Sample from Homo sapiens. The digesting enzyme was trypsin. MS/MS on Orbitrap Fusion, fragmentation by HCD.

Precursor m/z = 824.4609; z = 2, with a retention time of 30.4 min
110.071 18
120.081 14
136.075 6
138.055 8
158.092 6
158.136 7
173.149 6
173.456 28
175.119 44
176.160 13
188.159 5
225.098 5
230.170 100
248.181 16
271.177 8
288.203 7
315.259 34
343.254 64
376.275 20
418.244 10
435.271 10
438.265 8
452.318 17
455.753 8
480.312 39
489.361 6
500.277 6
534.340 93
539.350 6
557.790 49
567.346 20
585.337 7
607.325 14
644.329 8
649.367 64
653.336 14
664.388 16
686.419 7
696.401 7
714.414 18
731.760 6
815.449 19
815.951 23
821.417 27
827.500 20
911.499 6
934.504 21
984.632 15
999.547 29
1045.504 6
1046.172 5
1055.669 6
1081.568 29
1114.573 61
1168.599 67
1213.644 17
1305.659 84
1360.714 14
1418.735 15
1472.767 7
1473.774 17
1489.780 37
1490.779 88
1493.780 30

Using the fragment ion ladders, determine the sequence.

A neutral mass of 1646.907 Da follows from the precursor at m/z 824.4609 with charge 2+.

y series (read from the C-terminus; start 19.018, water plus a proton):
y1 175.119: +156.101 = R
y2 288.203: +113.084 = L/I
y3 435.271: +147.068 = F
y4 534.340: +99.069 = V
y5 649.367: +115.027 = D
y7 821.417: +172.050 = tentatively D + G, order unknown
y8 934.504: +113.087 = L/I
y9 1081.568: +147.064 = F
y10 1168.599: +87.031 = S
y11 1305.659: +137.060 = H
Between the last y ion and the whole peptide (MH+): 342.26 = L/I with the terminal +229.16

b series read N-terminus first; origin at a proton (1.007):
b1 343.254: +342.247 = L/I with the terminal +229.16
b2 480.312: +137.058 = H
b3 567.346: +87.034 = S
b4 714.414: +147.068 = F
b5 827.500: +113.086 = L/I
b7 999.547: +172.047 = tentatively D + G, order unknown
b8 1114.573: +115.026 = D
b9 1213.644: +99.071 = V
b10 1360.714: +147.070 = F
Gap between the last b ion and the whole peptide (MH+, less water): 269.19 = tentatively L/I + R, order unknown

Result: [TMT6plex]-LHSFL<172.047>DVFLR, incomplete where a mass is shown. L stands for leucine or isoleucine, which have the same mass.

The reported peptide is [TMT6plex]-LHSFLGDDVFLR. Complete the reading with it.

Gap 172.047 -> GD (172.048)
Whole peptide: calculated 1646.898 Da, measured 1646.907.

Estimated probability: 99%
Fragment ions:
110.071  imm(H)
120.081  imm(F)
158.092  y1-17
175.119  y1
225.098  HS internal
230.170  tag ion
271.177  y2-17
288.203  y2
315.259  a1
343.254  b1
418.244  y3-17
435.271  y3
452.318  a2
480.312  b2
500.277  b7^2+
534.340  y4
539.350  a3
557.790  b8^2+
567.346  b3
607.325  b9^2+
644.329  y11-18^2+
649.367  y5
653.336  y11^2+
686.419  a4
696.401  b4-18
714.414  b4
815.449  prec-18^2+
815.951  prec-17^2+
821.417  y7
827.500  b5
934.504  y8
999.547  b7
1081.568  y9
1114.573  b8
1168.599  y10
1213.644  b9
1305.659  y11
1360.714  b10